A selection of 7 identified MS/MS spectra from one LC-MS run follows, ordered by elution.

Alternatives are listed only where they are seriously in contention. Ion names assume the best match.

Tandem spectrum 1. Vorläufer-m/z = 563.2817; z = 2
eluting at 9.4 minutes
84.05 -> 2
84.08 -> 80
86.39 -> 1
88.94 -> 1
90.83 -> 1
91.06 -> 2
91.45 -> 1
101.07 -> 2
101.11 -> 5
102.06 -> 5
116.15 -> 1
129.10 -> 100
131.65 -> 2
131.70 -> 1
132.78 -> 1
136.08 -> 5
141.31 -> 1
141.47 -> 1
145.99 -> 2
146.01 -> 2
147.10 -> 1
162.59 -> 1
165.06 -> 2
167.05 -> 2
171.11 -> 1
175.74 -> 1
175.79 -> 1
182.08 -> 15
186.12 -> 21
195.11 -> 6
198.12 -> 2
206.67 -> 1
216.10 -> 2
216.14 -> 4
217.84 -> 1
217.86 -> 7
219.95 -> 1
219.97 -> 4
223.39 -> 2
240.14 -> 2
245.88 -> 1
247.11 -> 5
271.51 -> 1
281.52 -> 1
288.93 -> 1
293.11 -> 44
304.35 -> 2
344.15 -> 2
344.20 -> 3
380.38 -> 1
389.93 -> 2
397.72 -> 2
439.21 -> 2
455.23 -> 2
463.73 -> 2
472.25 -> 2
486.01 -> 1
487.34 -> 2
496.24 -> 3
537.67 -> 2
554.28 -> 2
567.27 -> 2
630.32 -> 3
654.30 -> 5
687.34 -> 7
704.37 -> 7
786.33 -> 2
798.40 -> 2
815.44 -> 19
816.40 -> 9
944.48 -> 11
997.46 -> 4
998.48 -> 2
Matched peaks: 182.08: y1 +Y, 439.21: y3 +KE, 496.24: y4 +G, 567.27: y5 +A, 654.30: y6 +S, 997.46: y9 +SQQ, 216.14: b2 +KS, 344.20: b3 +Q, 472.25: b4 +Q, 630.32: b6 +SA, 687.34: b7 +G, 815.44: b8 +K, 944.48: b9 +E, 293.11: y2-H2O, 198.12: b2-H2O, 455.23: b4-NH3, 798.40: b8-NH3, 463.73: b9-H2O^2+, 101.11: a1, 554.28: precursor-H2O^2+, 216.10: internal SAG, 84.05: immonium E-H2O, 84.08: immonium K-NH3, 101.07: immonium Q, 102.06: immonium E, 136.08: immonium Y
Peptide call: KSQQSAGKEY (high, 99%)
Protein match: H/ACA ribonucleoprotein complex subunit DKC1 (DKC1, O60832); Protein positions: 144-153; Organism: Homo sapiens

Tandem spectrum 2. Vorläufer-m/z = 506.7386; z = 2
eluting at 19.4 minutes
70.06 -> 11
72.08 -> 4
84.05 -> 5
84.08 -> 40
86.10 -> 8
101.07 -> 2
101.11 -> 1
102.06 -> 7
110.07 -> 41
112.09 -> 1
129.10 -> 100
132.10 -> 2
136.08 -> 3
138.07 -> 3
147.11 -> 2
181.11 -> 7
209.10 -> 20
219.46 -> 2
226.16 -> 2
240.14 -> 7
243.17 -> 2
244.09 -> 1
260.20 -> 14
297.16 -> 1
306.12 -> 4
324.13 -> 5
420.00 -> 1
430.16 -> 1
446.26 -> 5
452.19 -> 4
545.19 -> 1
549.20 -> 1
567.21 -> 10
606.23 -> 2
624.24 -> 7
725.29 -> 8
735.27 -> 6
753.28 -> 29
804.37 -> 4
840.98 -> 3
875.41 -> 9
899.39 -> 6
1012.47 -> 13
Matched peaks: 132.10: y1 +L, 260.20: y2 +K, 446.26: y4 +GE, 804.37: y7 +DQD, 875.41: y8 +A, 209.10: b2 +HA, 324.13: b3 +D, 452.19: b4 +Q, 567.21: b5 +D, 624.24: b6 +G, 753.28: b7 +E, 243.17: y2-NH3, 306.12: b3-H2O, 549.20: b5-H2O, 606.23: b6-H2O, 735.27: b7-H2O, 181.11: a2, 725.29: a7, 1012.47: precursor, 244.09: internal DQ, 430.16: internal ADQD, 84.05: immonium E-H2O, 84.08: immonium K-NH3, 86.10: immonium L/I, 101.07: immonium Q, 101.11: immonium K, 102.06: immonium E, 110.07: immonium H
Peptide call: HADQDGEKL (high, 99%)
Protein match: RB1-inducible coiled-coil protein 1 (RB1CC1, Q8TDY2); Protein positions: 461-469; Organism: Homo sapiens

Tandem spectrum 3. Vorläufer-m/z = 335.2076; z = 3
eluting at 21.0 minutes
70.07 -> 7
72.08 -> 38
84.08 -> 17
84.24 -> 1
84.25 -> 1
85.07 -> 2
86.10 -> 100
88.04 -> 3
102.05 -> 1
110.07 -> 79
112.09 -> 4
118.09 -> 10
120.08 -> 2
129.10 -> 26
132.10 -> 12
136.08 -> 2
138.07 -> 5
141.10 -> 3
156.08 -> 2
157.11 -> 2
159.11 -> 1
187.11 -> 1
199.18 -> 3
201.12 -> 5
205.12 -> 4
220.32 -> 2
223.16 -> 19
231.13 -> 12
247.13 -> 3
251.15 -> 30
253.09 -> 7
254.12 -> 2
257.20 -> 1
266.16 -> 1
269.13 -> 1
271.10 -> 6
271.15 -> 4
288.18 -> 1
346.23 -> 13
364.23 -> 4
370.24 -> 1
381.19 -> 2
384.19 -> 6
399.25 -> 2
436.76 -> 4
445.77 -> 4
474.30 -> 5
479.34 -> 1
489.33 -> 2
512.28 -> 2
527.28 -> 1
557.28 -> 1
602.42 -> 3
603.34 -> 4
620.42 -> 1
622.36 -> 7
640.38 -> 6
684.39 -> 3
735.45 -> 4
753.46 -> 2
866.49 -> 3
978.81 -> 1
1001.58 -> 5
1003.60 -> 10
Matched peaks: 132.10: y1 +I, 247.13: y2 +D, 384.19: y3 +H, 512.28: y4 +K, 640.38: y5 +K, 753.46: y6 +L, 251.15: b2 +HL, 364.23: b3 +L, 620.42: b5 +KK, 436.76: b7^2+ +HD, 622.36: y5-H2O, 735.45: y6-H2O, 346.23: b3-H2O, 602.42: b5-H2O, 370.24: b6-H2O^2+, 223.16: a2, 1003.60: precursor, 253.09: internal HD, 257.20: internal KK, 266.16: internal KH, 381.19: internal KHD, 84.08: immonium K-NH3, 86.10: immonium L/I, 88.04: immonium D, 110.07: immonium H
Peptide call: HLLKKHDI (high, 99%)
Protein match: TBC1 domain family member 5 (TBC1D5, Q92609); Protein positions: 307-314; Organism: Homo sapiens
Probable co-eluting peptide: RNKERISV [z=3] - 118.09: y1, 205.12: y2, 271.15: b2, 399.25: b3, 474.30: y4, 603.34: y5, 684.39: b5

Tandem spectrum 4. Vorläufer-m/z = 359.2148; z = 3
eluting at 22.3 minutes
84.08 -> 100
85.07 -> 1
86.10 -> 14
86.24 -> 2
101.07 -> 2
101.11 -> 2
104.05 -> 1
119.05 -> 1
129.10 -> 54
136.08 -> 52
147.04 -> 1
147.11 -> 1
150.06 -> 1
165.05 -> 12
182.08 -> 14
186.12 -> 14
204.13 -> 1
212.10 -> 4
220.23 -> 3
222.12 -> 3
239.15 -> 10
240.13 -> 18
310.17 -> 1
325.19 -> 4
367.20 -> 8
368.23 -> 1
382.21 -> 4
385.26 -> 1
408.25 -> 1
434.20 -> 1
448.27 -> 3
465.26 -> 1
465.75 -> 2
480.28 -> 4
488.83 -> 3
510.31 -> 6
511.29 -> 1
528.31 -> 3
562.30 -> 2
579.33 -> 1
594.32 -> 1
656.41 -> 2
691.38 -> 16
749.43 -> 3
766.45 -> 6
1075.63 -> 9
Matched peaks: 182.08: y1 +Y, 310.17: y2 +K, 367.20: y3 +G, 480.28: y4 +L, 594.32: y5 +N, 691.38: y6 +P, 385.26: b3 +KQK, 766.45: b7, 465.75: y8-NH3^2+, 239.15: b2-H2O, 240.13: b2-NH3, 368.23: b3-NH3, 579.33: b5-NH3, 749.43: b7-NH3, 101.11: a1, 1075.63: precursor, 325.19: internal PNL, 382.21: internal PNLG, 510.31: internal PNLGK, 84.08: immonium K-NH3, 86.10: immonium L/I, 101.07: immonium Q, 136.08: immonium Y
Peptide call: KQKPNLGKY (high, 99%)
Protein match: ATP-binding cassette sub-family E member 1 (ABCE1, P61221); Protein positions: 126-134; Organism: Homo sapiens

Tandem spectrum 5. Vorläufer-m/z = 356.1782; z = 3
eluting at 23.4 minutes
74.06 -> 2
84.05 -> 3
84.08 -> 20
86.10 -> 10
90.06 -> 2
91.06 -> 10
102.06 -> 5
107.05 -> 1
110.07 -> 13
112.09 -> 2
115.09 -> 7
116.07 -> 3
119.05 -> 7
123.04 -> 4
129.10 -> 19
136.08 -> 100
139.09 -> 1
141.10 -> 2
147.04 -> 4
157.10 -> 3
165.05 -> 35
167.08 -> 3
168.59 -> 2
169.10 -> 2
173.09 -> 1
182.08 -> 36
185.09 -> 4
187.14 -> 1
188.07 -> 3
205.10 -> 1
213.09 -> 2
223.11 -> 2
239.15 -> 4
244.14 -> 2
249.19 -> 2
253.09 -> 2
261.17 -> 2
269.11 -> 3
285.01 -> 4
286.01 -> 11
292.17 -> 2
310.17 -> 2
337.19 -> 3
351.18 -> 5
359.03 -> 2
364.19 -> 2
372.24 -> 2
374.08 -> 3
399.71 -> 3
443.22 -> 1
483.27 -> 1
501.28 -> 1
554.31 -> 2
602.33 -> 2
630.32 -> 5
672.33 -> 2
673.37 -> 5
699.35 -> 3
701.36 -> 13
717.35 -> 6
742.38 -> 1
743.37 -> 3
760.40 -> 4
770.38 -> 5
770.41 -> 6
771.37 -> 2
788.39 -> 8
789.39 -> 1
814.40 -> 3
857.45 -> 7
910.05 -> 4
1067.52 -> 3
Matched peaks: 182.08: y1 +Y, 269.11: y2 +S, 244.14: b2 +RS, 372.24: b3 +K, 501.28: b4 +E, 630.32: b5 +E, 701.36: b6 +A, 351.18: b6^2+, 399.71: b7^2+ +P, 443.22: b8^2+ +S, 483.27: b4-H2O, 602.33: a5, 673.37: a6, 84.05: immonium E-H2O, 84.08: immonium K-NH3, 102.06: immonium E, 112.09: immonium R-NH3, 136.08: immonium Y
Peptide call: RSKEEAPSY (high, 99%)
Protein match: PHD finger protein 20 (PHF20, Q9BVI0); Protein positions: 801-809; Organism: Homo sapiens

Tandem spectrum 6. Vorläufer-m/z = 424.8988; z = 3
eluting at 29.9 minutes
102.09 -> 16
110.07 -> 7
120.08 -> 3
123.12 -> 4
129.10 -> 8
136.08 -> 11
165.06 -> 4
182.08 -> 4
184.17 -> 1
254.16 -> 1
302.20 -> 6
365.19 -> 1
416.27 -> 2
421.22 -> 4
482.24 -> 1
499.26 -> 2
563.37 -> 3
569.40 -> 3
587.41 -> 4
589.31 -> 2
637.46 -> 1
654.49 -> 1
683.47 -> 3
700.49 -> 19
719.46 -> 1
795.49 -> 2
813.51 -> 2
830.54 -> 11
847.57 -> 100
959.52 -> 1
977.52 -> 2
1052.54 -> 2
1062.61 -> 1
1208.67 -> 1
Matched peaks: 182.08: y1 +Y, 421.22: b3 +RTY, 589.31: b5 +PA, 136.08: immonium Y
Peptide call: RTYPAVKM(+15.99)KY (fairly high, 90%)
Protein match: General transcription factor IIH subunit 1 (GTF2H1, P32780); Protein positions: 198-207; Organism: Homo sapiens

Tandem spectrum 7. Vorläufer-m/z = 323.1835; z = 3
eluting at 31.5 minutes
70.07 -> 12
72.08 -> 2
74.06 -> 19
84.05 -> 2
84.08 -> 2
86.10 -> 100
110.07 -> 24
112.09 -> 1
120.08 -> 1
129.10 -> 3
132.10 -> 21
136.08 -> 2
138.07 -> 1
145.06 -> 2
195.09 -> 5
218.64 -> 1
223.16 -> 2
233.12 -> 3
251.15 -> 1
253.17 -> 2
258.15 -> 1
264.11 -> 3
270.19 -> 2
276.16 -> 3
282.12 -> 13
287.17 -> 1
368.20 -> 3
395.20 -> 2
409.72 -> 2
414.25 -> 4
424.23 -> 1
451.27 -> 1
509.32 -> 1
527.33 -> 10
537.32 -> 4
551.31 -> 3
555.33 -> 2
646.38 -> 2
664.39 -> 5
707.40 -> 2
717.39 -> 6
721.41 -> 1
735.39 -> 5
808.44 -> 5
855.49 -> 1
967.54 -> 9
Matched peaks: 132.10: y1 +L, 145.06: b2 +SG, 282.12: b3 +H, 395.20: b4 +I, 551.31: b5 +R, 276.16: b5^2+, 735.39: b7 +PS, 368.20: b7^2+, 555.33: y5-H2O, 264.11: b3-H2O, 717.39: b7-H2O, 409.72: b8-H2O^2+, 967.54: precursor, 195.09: internal GH, 223.16: internal HI-CO, 251.15: internal HI, 270.19: internal IR, 70.07: immonium P, 74.06: immonium T, 86.10: immonium L/I, 110.07: immonium H, 112.09: immonium R-NH3
Peptide call: SGHIRPSTL (high, 99%)
Protein match: Microtubule-associated serine/threonine-protein kinase 4 (MAST4, O15021); Protein positions: 1343-1351; Organism: Homo sapiens

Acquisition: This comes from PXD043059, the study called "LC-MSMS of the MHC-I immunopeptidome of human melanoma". Sample source (organism): Homo sapiens. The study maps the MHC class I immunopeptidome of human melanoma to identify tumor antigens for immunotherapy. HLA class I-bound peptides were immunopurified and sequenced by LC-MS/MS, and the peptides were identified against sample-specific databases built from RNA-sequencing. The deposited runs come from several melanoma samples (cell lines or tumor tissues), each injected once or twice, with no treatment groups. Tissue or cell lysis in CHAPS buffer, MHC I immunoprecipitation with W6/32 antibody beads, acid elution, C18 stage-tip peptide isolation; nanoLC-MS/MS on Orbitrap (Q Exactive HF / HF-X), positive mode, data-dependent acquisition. Sample details: extract: MHC class I immunoprecipitated peptides. A protease was not used on the sample before the peptides were measured.